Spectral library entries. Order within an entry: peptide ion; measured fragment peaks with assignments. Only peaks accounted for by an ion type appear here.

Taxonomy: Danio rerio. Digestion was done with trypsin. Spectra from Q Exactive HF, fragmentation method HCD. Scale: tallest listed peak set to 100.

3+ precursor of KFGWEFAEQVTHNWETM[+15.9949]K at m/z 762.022
110.072	28 "H immonium";
120.081	53 "F immonium";
129.103	100 "y1-H2O";
130.087	12 "y1-NH3";
147.113	21 "y1";
159.092	33 "W immonium";
276.171	9 "b2";
294.147	8 "y2";
395.197	14 "y3";
481.215	7 "y7++";
648.322	7 "b5";
662.329	6 "b11++";
710.322	8 "y5";
740.690	23 "prec-CH4SO+++";
741.026	36 "prec-CH4SO+++ 13C";
745.349	6 "y12++";
756.354	12 "prec-NH3+++";
760.362	13 "y6-CH4SO";
787.876	8 "b13++";
795.394	7 "b6";
824.367	10 "y6";
851.404	9 "y14-CH4SO++";
866.425	12 "b7";
883.402	10 "y14++";
897.421	8 "y7-CH4SO";
945.427	8 "b15++";
972.949	9 "y16-CH4SO++";
973.448	13 "y16-CH4SO++ 13C";
987.447	6 "b16-NH3++";
995.471	13 "b8";
1004.952	15 "y16++";
1046.488	14 "y17-CH4SO++";
1062.472	14 "y8";
1078.487	9 "y17++";
1123.522	11 "b9";
1161.536	8 "y9";
1222.578	6 "b10";
1323.630	6 "b11"
Certainty: 0.99